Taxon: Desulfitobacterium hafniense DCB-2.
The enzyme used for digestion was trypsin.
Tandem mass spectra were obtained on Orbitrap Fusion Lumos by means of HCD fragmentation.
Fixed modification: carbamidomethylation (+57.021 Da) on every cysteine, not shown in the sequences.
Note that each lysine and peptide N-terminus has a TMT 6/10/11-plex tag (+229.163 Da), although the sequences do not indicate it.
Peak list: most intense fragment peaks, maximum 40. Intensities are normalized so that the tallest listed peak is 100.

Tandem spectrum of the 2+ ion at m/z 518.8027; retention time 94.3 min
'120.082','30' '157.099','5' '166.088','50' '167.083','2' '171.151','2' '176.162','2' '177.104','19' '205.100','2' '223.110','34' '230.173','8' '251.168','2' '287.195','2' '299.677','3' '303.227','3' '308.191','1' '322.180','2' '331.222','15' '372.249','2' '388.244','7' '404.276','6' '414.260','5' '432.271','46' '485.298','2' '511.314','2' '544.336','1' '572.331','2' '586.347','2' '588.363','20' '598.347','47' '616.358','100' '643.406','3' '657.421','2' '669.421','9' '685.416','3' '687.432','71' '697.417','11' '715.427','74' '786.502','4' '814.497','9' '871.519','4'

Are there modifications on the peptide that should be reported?
No reportable modification.

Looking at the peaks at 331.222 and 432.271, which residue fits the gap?
That is a gap of 101.049, so it matches threonine (T) (residue mass 101.048).

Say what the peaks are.
- imm. F, 120.082
- internal VG, 157.099
- y1, 166.088
- y2-H2O, 205.100
- y2, 223.110
- tag ion, 230.173
- a1, 303.227
- y3, 322.180
- b1, 331.222
- a2, 404.276
- b2-H2O, 414.260
- b2, 432.271
- b3-H2O, 511.314
- a4, 588.363
- b4-H2O, 598.347
- b4, 616.358
- a5, 687.432
- b5-H2O, 697.417
- b5, 715.427
- a6, 786.502
- b6, 814.497
- b7, 871.519

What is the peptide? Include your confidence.
TTPSVVGF - near certain

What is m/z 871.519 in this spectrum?
Peak at m/z 871.519, assigned b7: the first 7 residues (TTPSVVG), charge 1+.

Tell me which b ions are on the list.
b1, b2, b4, b5, b6 and b7.

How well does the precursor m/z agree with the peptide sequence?
Calculated m/z: 518.7975; error: +10.1 ppm.

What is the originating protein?
Chaperone protein DnaK (dnaK, B8FUN4), residues 35 to 42.